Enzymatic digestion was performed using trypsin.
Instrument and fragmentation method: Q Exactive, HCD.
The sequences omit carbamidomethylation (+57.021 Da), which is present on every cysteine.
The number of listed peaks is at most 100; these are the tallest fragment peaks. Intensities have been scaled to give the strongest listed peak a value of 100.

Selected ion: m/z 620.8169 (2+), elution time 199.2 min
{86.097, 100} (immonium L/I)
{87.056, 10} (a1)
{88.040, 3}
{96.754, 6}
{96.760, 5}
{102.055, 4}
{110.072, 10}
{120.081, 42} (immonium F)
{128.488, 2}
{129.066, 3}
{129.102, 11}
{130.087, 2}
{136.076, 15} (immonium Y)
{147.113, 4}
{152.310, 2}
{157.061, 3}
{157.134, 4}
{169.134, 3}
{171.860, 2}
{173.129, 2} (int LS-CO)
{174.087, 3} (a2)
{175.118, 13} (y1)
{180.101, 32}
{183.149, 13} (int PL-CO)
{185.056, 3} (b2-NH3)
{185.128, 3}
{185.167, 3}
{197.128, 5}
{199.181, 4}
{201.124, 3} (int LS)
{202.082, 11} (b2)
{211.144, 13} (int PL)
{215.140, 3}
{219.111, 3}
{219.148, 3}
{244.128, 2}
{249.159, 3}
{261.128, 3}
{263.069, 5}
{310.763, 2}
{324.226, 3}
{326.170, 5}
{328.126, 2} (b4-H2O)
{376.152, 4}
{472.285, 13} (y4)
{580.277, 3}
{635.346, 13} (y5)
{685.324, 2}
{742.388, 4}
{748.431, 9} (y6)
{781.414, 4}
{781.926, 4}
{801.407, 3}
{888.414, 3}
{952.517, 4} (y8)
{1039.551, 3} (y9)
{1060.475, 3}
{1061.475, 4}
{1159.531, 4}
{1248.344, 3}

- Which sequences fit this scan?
  NSSGFLYPLSR (98%)

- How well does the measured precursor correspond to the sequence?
  Calculated m/z: 620.8197; error: -4.5 ppm.

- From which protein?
  FACT complex subunit SSRP1 (TRIADDRAFT_64155, B3S4B9, Trichoplax adhaerens), residues 348 to 358.

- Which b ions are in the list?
  b2.